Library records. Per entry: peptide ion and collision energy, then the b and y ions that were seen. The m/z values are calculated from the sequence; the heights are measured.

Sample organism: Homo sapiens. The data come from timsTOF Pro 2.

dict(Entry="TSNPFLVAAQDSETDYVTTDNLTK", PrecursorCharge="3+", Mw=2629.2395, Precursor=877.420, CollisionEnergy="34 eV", mz=[792.41,759.40,446.24,635.81,527.77,891.48,691.36,1042.51,743.85,801.36,1054.54,590.31,936.43,865.39,585.29,547.25,1360.64,1231.60,985.96,901.48,700.33,660.34,900.91,1029.54,1221.59,1164.57,830.44,1270.62,1399.66,1169.57,1486.69], RelativeIntensity=[100,75,68,55,53,51,47,43,43,38,37,35,34,28,28,25,25,25,24,24,23,22,22,21,21,17,14,13,12,6,6], ion=["y7","b7","y8^2+","y11^2+","y9^2+","y8","y6","y19^2+","y13^2+","y14^2+","y9","y5","y17^2+","y15^2+","y10^2+","b5","b13","b12","y18^2+","b9","y12^2+","b6","y16^2+","b10","y22^2+","y21^2+","b8","y11","y12","y10","y13"])

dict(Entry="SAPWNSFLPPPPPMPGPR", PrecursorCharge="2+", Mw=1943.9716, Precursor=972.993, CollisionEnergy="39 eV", mz=[1042.55,790.35,903.44,556.25,426.25,1000.49,945.50,1097.54,1503.78,848.44,643.28,1302.70,1155.63,442.21,751.39,1389.73,654.34,1194.59], RelativeIntensity=[100,65,50,49,47,43,41,30,27,20,18,14,13,13,12,12,6,5], ion=["y10","b7","b8","b5","y4","b9","y9","b10","y14","y8","b6","y12","y11","b4","y7","y13","y6","b11"])

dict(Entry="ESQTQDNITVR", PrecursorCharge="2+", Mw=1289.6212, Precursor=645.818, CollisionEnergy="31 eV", mz=[946.50,845.45,717.39,446.19,602.36,375.24,345.14,916.40,488.32,1161.59,274.19,1074.55,803.32,574.25,1017.45,689.27], RelativeIntensity=[100,78,54,48,44,43,41,23,21,17,14,13,11,11,9,5], ion=["y8","y7","y6","b4","y5","y3","b3","b8","y4","y10","y2","y9","b7","b5","b9","b6"])

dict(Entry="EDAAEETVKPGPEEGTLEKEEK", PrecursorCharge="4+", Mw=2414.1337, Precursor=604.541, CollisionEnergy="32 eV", mz=[835.44,721.85,785.90,950.48,467.25,662.34,387.15,1442.70,933.49,1062.53], RelativeIntensity=[100,99,92,87,70,68,34,29,12,11], ion=["y15^2+","y13^2+","y14^2+","y17^2+","y8^2+","y5","b4","y13","y8","y9"])

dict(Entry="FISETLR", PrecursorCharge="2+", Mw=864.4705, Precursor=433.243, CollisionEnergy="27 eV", mz=[605.33,718.41,518.29,288.20,261.16,389.25,348.19,691.37], RelativeIntensity=[100,31,12,6,6,4,4,2], ion=["y5","y6","y4","y2","b2","y3","b3","b6"])

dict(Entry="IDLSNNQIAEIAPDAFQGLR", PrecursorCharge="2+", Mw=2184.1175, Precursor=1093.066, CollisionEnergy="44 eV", mz=[543.28,1098.54,1211.63,903.47,974.51,1216.63,898.46,785.38,288.20,345.22,620.35,1287.67,969.50,1087.59,657.32,429.23,1282.66], RelativeIntensity=[100,82,67,62,57,57,56,54,53,52,40,39,37,29,24,14,13], ion=["b5","b10","b11","y8","y9","y11","b8","b7","y2","y3","y5","y12","b9","y10","b6","b4","b12"])

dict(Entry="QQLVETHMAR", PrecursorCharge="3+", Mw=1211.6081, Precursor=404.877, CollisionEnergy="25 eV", mz=[744.35,478.75,615.30,514.26,257.63,542.78,377.20,372.68,308.16,257.12,422.21,843.41,967.47,598.32,246.16,484.24], RelativeIntensity=[100,56,47,46,44,43,42,38,36,29,29,29,23,19,16,9], ion=["y6","y8^2+","y5","y4","y4^2+","y9^2+","y3","y6^2+","y5^2+","b2","y7^2+","y7","b8","b5","y2","b8^2+"])

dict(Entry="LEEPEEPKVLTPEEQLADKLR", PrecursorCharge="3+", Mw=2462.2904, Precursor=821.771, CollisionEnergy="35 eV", mz=[599.82,1111.09,998.04,1051.53,1145.10,874.93,1046.57,1164.61,416.30,422.26,952.46,486.78,243.13,715.45,972.55,602.36,681.86,598.27,933.52,372.18,633.33,869.00,824.37,727.31,650.35,931.48,843.50,1491.76,1412.77,1198.64,1265.66], RelativeIntensity=[100,41,38,29,29,28,27,27,26,26,26,24,22,22,22,22,21,21,21,20,19,18,17,17,15,15,10,6,5,5,4], ion=["y10^2+","y19^2+","y17^2+","b9","b20^2+","b15^2+","y18^2+","b10","y3","y7^2+","b8","y8^2+","b2","y6","y8","y5","b12^2+","b5","y16^2+","b3","b11^2+","y15^2+","b7","b6","y11^2+","b16^2+","y7","b13","y12","y10","b11"])

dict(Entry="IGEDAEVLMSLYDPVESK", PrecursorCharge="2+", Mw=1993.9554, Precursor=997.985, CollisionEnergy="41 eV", mz=[486.22,714.33,1037.52,674.34,415.18,462.26,363.19,234.14,950.48,559.31,615.26,827.41,1045.49,1168.56,1509.75,1321.63,837.40,958.46,1380.71,1281.64], RelativeIntensity=[100,79,70,68,66,58,55,52,50,47,43,43,43,31,29,22,21,20,20,10], ion=["b5","b7","y9","y6","b4","y4","y3","y2","y8","y5","b6","b8","b10","y10","y13","b12","y7","b9","y12","y11"])